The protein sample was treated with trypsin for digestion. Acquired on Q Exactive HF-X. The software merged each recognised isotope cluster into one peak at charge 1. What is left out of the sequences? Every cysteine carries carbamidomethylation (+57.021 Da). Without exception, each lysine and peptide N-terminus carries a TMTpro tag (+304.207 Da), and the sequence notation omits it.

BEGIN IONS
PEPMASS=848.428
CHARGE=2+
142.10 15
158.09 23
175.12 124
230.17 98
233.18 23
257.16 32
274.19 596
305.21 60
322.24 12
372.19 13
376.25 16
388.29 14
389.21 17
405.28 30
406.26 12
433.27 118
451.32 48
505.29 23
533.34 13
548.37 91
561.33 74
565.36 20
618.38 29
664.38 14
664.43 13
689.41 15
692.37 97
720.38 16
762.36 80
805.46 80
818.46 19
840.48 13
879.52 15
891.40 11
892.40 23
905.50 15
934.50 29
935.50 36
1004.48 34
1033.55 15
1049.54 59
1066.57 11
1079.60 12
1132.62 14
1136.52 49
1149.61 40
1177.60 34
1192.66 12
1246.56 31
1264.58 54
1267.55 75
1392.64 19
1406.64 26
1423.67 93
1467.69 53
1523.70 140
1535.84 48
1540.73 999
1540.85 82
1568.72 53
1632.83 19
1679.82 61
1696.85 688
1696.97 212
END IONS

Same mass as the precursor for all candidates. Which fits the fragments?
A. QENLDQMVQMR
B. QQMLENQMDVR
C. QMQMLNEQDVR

B (QQMLENQMDVR). Matched b and y ions per candidate: 2 for A, 11 for B and 6 for C.

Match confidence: 99%
Identified fragments: {"158.09": "y1-17", "175.12": "y1", "257.16": "y2-17", "274.19": "y2", "305.21": "cleaved tag", "372.19": "y3-17", "389.21": "y3", "405.28": "a1", "433.27": "b1", "533.34": "a2", "561.33": "b2", "664.38": "a3", "692.37": "b3", "762.36": "y6", "805.46": "b4", "891.40": "y7", "934.50": "b5", "1004.48": "y8", "1246.56": "y10-17"}